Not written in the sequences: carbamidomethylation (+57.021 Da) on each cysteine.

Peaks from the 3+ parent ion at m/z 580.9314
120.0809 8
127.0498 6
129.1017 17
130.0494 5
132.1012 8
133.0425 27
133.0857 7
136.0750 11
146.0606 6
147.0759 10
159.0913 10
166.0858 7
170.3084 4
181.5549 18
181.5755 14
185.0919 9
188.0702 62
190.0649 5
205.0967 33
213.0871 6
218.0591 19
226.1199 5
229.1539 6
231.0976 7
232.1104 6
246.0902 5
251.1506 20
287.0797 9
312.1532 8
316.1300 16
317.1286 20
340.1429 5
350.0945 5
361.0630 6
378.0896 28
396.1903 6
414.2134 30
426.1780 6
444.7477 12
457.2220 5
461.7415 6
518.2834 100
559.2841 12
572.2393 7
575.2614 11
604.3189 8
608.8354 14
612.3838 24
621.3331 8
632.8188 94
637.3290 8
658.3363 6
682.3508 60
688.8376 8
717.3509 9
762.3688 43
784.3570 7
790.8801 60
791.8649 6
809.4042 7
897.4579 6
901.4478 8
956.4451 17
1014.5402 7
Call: CGCVGGDLREERVSF, high
PTMs: only the fixed ones | Formula: C70H113N23O25S2 | Mass error: +0.2 ppm | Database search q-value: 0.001 | Source protein: Malonate--CoA ligase ACSF3, mitochondrial (ACSF3, Q4G176) | Position in protein: 86-100 | Organism: Homo sapiens
Fragment annotation:
imm(F): 120.0809
a1: 133.0425
y1: 166.0858
a2: 190.0649
b2: 218.0591
int(GCV): 317.1286
a3: 350.0945
b3: 378.0896
y7++: 461.7415
y8++: 518.2834
precursor-NH3+++: 575.2614
y11++: 632.8188
y5: 637.3290
y12++: 682.3508
y13++: 762.3688
y14++: 790.8801

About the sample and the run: Biological source: Homo sapiens. The study determines cryo-EM structures of assembled TDP-43 filaments from prefrontal cortex of individuals with type A FTLD-TDP. Mass spectrometry of the sarkosyl-insoluble, pronase-treated filament fraction was used to identify post-translational modifications of assembled TDP-43. The two runs are STAGE-tip fractions of chymotryptic digests; there is no control group. Digestion: chymotrypsin. Acquired on Orbitrap Eclipse with HCD.